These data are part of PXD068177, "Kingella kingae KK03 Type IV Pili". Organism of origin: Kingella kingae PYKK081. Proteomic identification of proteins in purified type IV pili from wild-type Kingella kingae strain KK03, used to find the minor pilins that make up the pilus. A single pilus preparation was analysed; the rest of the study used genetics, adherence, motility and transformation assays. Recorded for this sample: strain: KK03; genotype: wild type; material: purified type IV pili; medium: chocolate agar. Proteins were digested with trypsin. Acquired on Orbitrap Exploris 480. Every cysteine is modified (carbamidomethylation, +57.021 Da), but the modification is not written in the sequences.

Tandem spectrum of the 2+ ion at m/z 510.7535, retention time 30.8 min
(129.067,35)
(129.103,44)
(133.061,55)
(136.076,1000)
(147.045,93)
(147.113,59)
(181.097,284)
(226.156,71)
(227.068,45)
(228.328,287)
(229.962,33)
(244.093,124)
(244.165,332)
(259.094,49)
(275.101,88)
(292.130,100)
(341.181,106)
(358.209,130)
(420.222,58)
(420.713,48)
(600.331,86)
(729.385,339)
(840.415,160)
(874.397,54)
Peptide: YQEEINPK [99%]
Calculated mass: 1019.4924 Da
Error: +0.1 ppm
Share of listed intensity explained: 74%
Stretches of unproven order: Y1-Q2, E4-I5
Fragment ions: y1+ (147.113), y2+ (244.165), y3+ (358.209), y5+ (600.331), y6+ (729.385), b2+ (292.130), b7+ (874.397), y1-H2O+ (129.103), y2-H2O+ (226.156), y3-NH3+ (341.181), y7-NH3+ (840.415), y7-H2O++ (420.222), y7-NH3++ (420.713), b2-NH3+ (275.101), int(EE) (259.094), Imm-Y (136.076)